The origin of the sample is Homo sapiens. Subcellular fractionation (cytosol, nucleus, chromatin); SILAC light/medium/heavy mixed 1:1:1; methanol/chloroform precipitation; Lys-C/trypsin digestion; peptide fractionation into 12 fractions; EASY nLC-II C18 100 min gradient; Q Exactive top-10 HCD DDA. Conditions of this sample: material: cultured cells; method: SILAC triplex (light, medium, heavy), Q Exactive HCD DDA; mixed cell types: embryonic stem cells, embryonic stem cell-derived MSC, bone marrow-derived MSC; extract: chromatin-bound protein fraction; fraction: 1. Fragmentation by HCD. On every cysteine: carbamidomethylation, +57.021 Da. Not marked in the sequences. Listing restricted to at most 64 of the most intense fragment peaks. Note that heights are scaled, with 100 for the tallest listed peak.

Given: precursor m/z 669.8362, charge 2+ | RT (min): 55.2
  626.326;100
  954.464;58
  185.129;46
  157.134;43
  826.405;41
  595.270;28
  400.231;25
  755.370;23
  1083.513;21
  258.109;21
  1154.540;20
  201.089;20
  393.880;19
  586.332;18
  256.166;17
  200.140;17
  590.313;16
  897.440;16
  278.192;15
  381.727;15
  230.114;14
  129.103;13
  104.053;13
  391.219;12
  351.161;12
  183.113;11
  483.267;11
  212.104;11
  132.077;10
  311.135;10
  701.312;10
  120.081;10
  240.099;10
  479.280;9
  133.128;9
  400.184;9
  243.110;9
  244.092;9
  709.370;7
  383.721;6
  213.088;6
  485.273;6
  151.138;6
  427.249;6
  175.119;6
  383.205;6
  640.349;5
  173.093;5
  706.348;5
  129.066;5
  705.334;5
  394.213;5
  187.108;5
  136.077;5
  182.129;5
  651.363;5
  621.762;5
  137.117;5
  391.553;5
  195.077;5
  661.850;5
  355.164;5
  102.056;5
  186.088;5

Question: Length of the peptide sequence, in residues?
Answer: It contains 13 residues.

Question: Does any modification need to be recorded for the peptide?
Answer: No, none.

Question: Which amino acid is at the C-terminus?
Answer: The residue is arginine (R).

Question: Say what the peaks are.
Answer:
y1: 175.119
y3: 400.231
y5: 626.326
y6: 755.370
y7: 826.405
y8: 897.440
y9: 954.464
y10: 1083.513
y11: 1154.540
b2: 185.129
b3: 256.166
y3-NH3: 383.205
a2: 157.134
internal GA: 129.066
internal AE-CO: 173.093
internal AE: 201.089
internal AEG-H2O: 240.099
internal AEG: 258.109
internal EPQ: 355.164
imm(E): 102.056

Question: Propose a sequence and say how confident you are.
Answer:
1. ALAEGAAEPEPQR	99%

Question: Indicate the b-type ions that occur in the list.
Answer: b2 and b3.